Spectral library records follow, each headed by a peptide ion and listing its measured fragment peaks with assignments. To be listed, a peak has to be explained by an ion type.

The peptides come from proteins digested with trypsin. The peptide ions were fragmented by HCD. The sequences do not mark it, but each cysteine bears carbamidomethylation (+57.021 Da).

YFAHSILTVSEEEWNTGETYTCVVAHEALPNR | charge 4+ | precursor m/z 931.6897
> 159.092 7944 = immonium W
> 175.119 1019 = y1
> 199.071 956 = internal SE-H2O
> 216.098 903 = internal NT
> 217.082 1399 = internal SE
> 241.081 883 = internal EE-H2O
> 259.092 1317 = internal EE
> 346.124 1198 = internal SEE
> 386.215 3750 = y3
> 499.298 941 = y4
> 519.234 967 = b4
> 570.336 1982 = y5
> 606.267 1333 = b5
> 689.339 930 = b12(2+)
> 699.378 1979 = y6
> 701.340 1195 = b6-H2O
> 719.351 1788 = b6
> 753.858 1798 = b13(2+)
> 765.380 1050 = y13(2+)
> 765.881 1078 = y13(2+) iso1
> 815.904 2048 = y14(2+)
> 832.436 2303 = b7
> 836.437 2717 = y7
> 846.896 1168 = b14(2+)
> 880.424 1409 = y15(2+)
> 907.475 3623 = y8
> 908.935 6133 = y16(2+)
> 915.472 1783 = b8-H2O
> 927.189 2988 = parent-H2O(4+)
> 927.437 6201 = parent-NH3(4+)
> 927.687 10000 = parent-NH3(4+) iso1
> 927.938 9053 = parent-NH3(4+) iso2
> 933.484 1699 = b8
> 954.442 1572 = b16(2+)
> 959.460 4128 = y17(2+)
> 1006.543 2622 = y9
> 1007.967 1345 = y18-NH3(2+)
> 1014.542 2072 = b9-H2O
> 1016.477 5488 = y18(2+)
> 1032.550 1771 = b9
> 1105.610 1118 = y10
> 1109.520 3389 = y19(2+)
> 1174.039 1246 = y20(2+)
> 1265.643 1461 = y11
> 1366.690 1855 = y12
> 1377.664 950 = b12
> 1506.709 2515 = b13
Probability: 99%

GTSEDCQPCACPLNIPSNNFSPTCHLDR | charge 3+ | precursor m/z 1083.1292
> 175.118 3832 = y1
> 183.149 2035 = internal PL-CO
> 211.144 1186 = internal PL
> 217.082 1234 = internal SE
> 228.098 1440 = b3-H2O
> 258.090 2112 = internal PC
> 289.096 885 = internal CQ
> 290.146 1028 = y2
> 325.187 3909 = internal PLN
> 329.126 1681 = internal PCA
> 332.108 1480 = internal SED
> 449.714 1438 = y7(2+)
> 489.155 2559 = internal PCAC
> 493.228 900 = y8(2+)
> 540.289 1174 = y4
> 650.209 966 = b6
> 699.295 886 = internal PCACPL
> 700.312 884 = y5
> 760.254 1532 = b7-H2O
> 764.338 1015 = y13-NH3(2+)
> 772.847 10000 = y13(2+)
> 778.265 2474 = b7
> 829.388 2037 = y14(2+)
> 898.419 5699 = y7
> 985.450 3494 = y8
> 991.482 2244 = y17(2+)
> 991.983 3071 = y17(2+) iso1
> 1071.496 917 = y18(2+)
> 1077.453 2315 = parent-NH3(3+)
> 1132.522 1546 = y9
> 1227.052 937 = y21-NH3(2+)
> 1235.554 4517 = y21(2+)
> 1246.565 1183 = y10
> 1266.414 1254 = b11
> 1447.637 1101 = y12
> 1527.675 1634 = y13-NH3
> 1544.686 9546 = y13
> 1703.678 2112 = b15
Probability: 99%

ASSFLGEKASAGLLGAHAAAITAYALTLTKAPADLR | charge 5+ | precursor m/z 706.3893
> 159.076 3096 = b2
> 175.119 1051 = y1
> 207.112 1631 = internal SF-CO
> 228.098 1802 = b3-H2O
> 235.108 1458 = internal SF
> 284.123 937 = internal PAD
> 288.203 10000 = y2
> 543.319 1360 = y10(2+)
> 571.320 3291 = y5
> 599.861 1659 = y11(2+)
> 635.379 1509 = y12(2+)
> 642.356 4629 = y6
> 690.058 878 = y20(3+)
> 702.787 1426 = parent-H2O(5+)
> 702.986 2430 = parent-NH3(5+)
> 703.187 3018 = parent-NH3(5+) iso1
> 703.388 1079 = parent-NH3(5+) iso2
> 703.590 1071 = parent-NH3(5+) iso3
> 716.912 1974 = y13(2+)
> 717.412 2169 = y13(2+) iso1
> 732.743 1177 = y22(3+)
> 752.425 1989 = y14(2+)
> 802.952 1516 = y15(2+)
> 808.128 884 = y24(3+)
> 827.136 1924 = y25(3+)
> 850.816 882 = y26(3+)
> 870.451 899 = b19(2+)
> 871.499 2798 = y8
> 905.975 2266 = b20(2+)
> 962.524 806 = b21(2+)
> 966.049 740 = y19(2+)
> 984.580 1034 = y9
> 1048.570 873 = b23(2+)
> 1085.630 1324 = y10
Probability: 99%